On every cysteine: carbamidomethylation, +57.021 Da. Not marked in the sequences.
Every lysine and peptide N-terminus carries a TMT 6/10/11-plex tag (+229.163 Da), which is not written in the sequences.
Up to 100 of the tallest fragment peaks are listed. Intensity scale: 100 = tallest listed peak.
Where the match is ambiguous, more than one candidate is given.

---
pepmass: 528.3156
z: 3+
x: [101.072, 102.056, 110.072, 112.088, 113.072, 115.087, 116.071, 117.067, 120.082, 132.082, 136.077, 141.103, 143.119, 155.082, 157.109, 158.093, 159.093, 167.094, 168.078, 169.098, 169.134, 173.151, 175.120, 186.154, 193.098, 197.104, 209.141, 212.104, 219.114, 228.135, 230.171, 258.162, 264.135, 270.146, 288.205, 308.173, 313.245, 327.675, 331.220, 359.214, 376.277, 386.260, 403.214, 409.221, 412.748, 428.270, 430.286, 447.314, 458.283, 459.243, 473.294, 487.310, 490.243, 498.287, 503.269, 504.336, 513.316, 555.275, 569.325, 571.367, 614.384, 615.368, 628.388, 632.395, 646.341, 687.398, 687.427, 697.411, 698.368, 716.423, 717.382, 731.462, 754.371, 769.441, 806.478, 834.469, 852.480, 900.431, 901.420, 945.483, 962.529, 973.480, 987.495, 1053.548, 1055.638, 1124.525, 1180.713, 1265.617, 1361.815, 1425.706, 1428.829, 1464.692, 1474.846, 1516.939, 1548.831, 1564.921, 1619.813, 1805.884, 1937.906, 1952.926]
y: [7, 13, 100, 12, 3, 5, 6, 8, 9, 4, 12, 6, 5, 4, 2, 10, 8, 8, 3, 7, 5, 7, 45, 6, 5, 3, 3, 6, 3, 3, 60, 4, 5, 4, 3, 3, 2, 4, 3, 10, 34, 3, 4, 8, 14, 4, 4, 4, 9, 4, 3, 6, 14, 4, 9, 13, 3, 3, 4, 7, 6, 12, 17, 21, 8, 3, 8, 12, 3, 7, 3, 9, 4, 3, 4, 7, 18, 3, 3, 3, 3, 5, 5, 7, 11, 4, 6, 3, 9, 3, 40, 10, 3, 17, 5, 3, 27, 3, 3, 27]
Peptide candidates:
1. EVLGSHVQQK, 0.99
Calculated mass: 1581.9244 Da
Precursor mass error: +0.3 ppm
Bond coverage: 8 of 9
Protein: Alanine--tRNA ligase (alaS, Q0K823)
Organism: Cupriavidus necator
Residues the ladder does not order: S5-H6
Assignments:
110.07  immonium H
230.17  intact tag
376.28  y1
632.40  y3
852.48  b6
628.39  b4
102.06  immonium E
504.34  y2
697.41  b5-H2O
615.37  y3-NH3
359.21  b1
731.46  y4
458.28  b2
834.47  b6-H2O
571.37  b3
101.07  immonium Q
614.38  y3-H2O
487.31  y2-NH3
430.29  a2
331.22  a1

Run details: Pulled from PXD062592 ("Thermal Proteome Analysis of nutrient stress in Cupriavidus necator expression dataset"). The sample originates from Cupriavidus necator H16. Experimental condition: strain: H16; material: cells. Digestion was done with trypsin. The instrument used was Q Exactive. Fragments with a clear isotope pattern were recalculated as singly charged ions.